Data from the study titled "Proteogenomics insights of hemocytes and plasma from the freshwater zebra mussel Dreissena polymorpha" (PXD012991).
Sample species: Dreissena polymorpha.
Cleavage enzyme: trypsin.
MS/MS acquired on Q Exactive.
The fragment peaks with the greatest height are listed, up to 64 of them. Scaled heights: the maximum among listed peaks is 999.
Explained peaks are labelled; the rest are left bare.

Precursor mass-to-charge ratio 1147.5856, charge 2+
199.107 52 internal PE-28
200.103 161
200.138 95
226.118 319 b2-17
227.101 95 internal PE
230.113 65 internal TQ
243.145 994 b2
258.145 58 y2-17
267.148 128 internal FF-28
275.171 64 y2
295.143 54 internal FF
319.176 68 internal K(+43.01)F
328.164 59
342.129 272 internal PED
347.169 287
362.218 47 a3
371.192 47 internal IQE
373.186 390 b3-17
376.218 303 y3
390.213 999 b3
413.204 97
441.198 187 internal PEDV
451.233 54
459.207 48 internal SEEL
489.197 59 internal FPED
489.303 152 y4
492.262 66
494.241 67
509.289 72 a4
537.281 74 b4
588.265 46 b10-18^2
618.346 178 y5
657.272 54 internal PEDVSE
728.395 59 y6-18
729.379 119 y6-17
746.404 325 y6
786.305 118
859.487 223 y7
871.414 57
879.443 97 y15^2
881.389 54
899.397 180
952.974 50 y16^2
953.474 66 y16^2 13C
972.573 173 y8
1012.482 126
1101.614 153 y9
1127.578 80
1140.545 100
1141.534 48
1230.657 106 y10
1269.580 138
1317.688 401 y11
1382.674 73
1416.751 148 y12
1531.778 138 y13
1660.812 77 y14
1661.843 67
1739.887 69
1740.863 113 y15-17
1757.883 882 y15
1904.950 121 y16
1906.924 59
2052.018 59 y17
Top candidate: AK(+43.01)FFPEDVSEELIQEITQK (confidence 0.90)
Modified residues: carbamylation on K2; Chemical formula: C103H160N24O35; Calculated monoisotopic mass: 2293.1478 Da; Precursor error: +3.9 ppm; Backbone bonds with an ion: 16 of 18; Protein: FERM domain-containing protein (DPMN_055454, A0A9D4CQT9); Location: 82-100; Protein's organism: Dreissena polymorpha; Observed mass: 2293.157 Da; Order not fixed by the main ion series: A1-K2, Q18-K19